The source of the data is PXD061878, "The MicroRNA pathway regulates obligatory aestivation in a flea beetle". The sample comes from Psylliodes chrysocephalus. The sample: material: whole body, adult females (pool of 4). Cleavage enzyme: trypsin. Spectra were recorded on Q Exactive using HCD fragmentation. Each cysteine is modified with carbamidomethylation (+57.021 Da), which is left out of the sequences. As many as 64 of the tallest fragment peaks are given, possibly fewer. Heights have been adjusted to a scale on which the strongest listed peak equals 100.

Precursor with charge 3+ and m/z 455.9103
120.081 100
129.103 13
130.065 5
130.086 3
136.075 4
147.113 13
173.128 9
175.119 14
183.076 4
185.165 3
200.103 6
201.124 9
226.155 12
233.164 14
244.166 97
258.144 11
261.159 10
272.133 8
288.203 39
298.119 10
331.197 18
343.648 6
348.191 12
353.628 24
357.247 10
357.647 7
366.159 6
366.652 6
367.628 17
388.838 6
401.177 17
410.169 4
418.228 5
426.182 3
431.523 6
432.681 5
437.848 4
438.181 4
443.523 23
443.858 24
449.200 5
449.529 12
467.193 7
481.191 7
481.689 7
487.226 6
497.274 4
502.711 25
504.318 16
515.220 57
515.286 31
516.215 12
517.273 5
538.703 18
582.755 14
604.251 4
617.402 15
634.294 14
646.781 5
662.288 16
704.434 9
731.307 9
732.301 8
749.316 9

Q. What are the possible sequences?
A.
  RDENFSLFIPK - almost certain, 99%

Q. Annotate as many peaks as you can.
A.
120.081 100 F immonium
129.103 13 y1-H2O
130.065 5 ?
130.086 3 y1-NH3
136.075 4 ?
147.113 13 y1
173.128 9 internal SL-CO
175.119 14 ?
183.076 4 ?
185.165 3 ?
200.103 6 ?
201.124 9 internal SL
226.155 12 y2-H2O
233.164 14 internal LF-CO
244.166 97 y2
258.144 11 ?
261.159 10 internal LF
272.133 8 b2
288.203 39 ?
298.119 10 ?
331.197 18 ?
343.648 6 ?
348.191 12 internal FSL
353.628 24 ?
357.247 10 y3
357.647 7 ?
366.159 6 b6-H2O^2+
366.652 6 b6-NH3^2+
367.628 17 ?
388.838 6 ?
401.177 17 b3
410.169 4 ?
418.228 5 ?
426.182 3 ?
431.523 6 ?
432.681 5 ?
437.848 4 ?
438.181 4 ?
443.523 23 ?
443.858 24 ?
449.200 5 ?
449.529 12 ?
467.193 7 ?
481.191 7 ?
481.689 7 ?
487.226 6 a4
497.274 4 ?
502.711 25 ?
504.318 16 y4
515.220 57 b4
515.286 31 ?
516.215 12 ?
517.273 5 ?
538.703 18 ?
582.755 14 ?
604.251 4 ?
617.402 15 y5
634.294 14 a5
646.781 5 ?
662.288 16 b5
704.434 9 y6
731.307 9 b6-H2O
732.301 8 b6-NH3
749.316 9 b6

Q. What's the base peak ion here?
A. What appears at m/z 120.081 is F immonium, namely the immonium ion of phenylalanine.

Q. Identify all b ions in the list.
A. b2, b3, b4, b5 and b6.

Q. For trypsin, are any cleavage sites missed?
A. No cut occurred after R1, so the count is 1.